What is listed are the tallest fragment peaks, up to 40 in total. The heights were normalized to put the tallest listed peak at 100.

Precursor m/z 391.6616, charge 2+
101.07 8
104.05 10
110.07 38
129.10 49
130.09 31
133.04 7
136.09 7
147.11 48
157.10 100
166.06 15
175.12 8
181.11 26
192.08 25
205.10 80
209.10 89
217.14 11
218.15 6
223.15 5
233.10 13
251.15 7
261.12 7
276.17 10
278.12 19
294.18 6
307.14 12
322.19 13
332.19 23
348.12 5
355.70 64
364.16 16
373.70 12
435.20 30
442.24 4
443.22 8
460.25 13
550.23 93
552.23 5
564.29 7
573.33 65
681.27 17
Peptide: TMDAGC(cam)K
Est. probability: 0.99
Mods: carbamidomethylation on C6; Chemical formula: C29H51N9O12S2; Theoretical neutral mass: 781.3099 Da; Mass error: -1.5 ppm; Matched intensity: 40%; Protein match: Dual specificity mitogen-activated protein kinase kinase 3 (MAP2K3, P46734); Organism: Homo sapiens; Observed mass: 781.309 Da; Order not fixed by the main ion series: none
What each peak is:
| m/z | ion |
|---|---|
| 147.11 | y1 |
| 307.14 | y2 |
| 364.16 | y3 |
| 435.20 | y4 |
| 550.23 | y5 |
| 681.27 | y6 |
| 233.10 | b2 |
| 348.12 | b3 |
| 129.10 | y1-H2O |
| 130.09 | y1-NH3 |
| 205.10 | a2 |
| 104.05 | imm. M |
| 133.04 | imm. C(cam) |

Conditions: Biological source: Homo sapiens. For digestion, trypsin was used. Acquired with HCD fragmentation.